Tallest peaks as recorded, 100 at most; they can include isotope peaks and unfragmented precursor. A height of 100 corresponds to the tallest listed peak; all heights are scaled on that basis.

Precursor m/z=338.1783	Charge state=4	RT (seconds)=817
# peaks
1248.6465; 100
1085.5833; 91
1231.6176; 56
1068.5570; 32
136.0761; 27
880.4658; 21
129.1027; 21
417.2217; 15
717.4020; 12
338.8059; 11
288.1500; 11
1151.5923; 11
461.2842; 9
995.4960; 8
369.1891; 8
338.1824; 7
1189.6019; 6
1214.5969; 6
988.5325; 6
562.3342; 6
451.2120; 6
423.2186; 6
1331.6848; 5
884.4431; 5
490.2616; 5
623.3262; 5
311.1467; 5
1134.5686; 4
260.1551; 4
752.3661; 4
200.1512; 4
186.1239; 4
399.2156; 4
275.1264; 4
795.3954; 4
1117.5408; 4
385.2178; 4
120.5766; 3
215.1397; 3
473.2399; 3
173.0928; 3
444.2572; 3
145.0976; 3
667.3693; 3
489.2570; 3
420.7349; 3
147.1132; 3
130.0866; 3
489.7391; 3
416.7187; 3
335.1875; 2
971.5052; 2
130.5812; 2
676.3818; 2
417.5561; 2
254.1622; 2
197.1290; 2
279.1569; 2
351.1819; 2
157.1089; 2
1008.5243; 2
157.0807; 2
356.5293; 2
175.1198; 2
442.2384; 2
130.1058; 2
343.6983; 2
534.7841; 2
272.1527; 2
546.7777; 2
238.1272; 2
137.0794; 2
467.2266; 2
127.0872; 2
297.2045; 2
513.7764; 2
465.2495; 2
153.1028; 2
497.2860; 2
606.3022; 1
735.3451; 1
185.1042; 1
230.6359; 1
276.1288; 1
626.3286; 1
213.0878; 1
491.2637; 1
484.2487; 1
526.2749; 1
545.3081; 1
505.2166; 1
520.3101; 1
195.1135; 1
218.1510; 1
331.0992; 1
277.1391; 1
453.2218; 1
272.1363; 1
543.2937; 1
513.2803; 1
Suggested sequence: TPRDKERERY, very strong, 99%
PTMs: none | Formula: C56H92N20O19 | Precursor mass error: -0.5 ppm | Explained intensity: 39% | Species: Homo sapiens | Observed mass: 1348.684 Da
Assigned peaks: 467.23 = y(3), 623.33 = y(4), 752.37 = y(5), 880.47 = y(6), 995.50 = y(7), 1151.59 = y(8), 1248.65 = y(9), 442.24 = b(7)(2+), 606.30 = y(4)-NH3, 735.35 = y(5)-NH3, 489.74 = y(7)-NH3(2+), 1134.57 = y(8)-NH3, 1231.62 = y(9)-NH3, 369.19 = internal PRD, 497.29 = internal PRDK, 626.33 = internal PRDKE, 136.08 = immonium Y, 137.08 = immonium Y M+1

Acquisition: The sample was sourced from Homo sapiens. Note that the peptides were measured with no protease digestion. The mass spectrometer used for acquisition was orbitrap.